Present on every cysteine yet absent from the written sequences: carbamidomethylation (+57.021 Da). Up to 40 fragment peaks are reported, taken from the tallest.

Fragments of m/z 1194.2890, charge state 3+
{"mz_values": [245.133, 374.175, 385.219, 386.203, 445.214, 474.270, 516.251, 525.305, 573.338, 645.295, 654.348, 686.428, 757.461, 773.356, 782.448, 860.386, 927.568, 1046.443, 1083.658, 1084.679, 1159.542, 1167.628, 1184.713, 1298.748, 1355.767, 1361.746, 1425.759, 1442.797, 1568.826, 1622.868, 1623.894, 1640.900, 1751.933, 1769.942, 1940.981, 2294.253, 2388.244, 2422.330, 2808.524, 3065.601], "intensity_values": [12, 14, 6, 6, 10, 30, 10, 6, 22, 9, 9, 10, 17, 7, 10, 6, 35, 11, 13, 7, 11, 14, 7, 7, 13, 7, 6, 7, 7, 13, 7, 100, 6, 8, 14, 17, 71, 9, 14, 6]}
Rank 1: MIEAAEQSGELKPGGTIVEPTSGNTGVGLAIVAQQK (prob. 99%)
Elemental formula: C153H258N42O54S | Precursor error: -0.1 ppm | Intensity explained: 80% | Bond coverage: 22 of 35 | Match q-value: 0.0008 | Source protein: Cystathionine beta-synthase (cbs, A0ABY3Z5W8) | Location: 114-149 | Order not shown by the fragments: M1-I2, G9-E10, P13-V18, P20-T21, G26-V27, G28-L29, A33-K36
What each peak is:
mz,ion
245.133,b2
374.175,b3
385.219,y3-H2O
386.203,y3-NH3
445.214,b4
474.270,y4
516.251,b5
525.305,internal-PGGTIV
573.338,y5
645.295,b6
686.428,y6
757.461,y7
773.356,b7
860.386,b8
927.568,y9
1046.443,b10
1083.658,y11
1159.542,b11
1184.713,y12
1298.748,y13
1355.767,y14
1425.759,y15-NH3
1442.797,y15
1568.826,y32^2
1622.868,y17-H2O
1623.894,y17-NH3
1640.900,y17
1751.933,y18-H2O
1769.942,y18
1940.981,b19
2294.253,y24
2422.330,y25
2808.524,y29
3065.601,y31

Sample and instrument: Taxon: Streptomyces rimosus subsp. rimosus. Conditions of this sample: material: cells. The sample was digested using trypsin. The spectra were recorded on Q Exactive HF. Note that fragments of known charge are reported as if singly charged.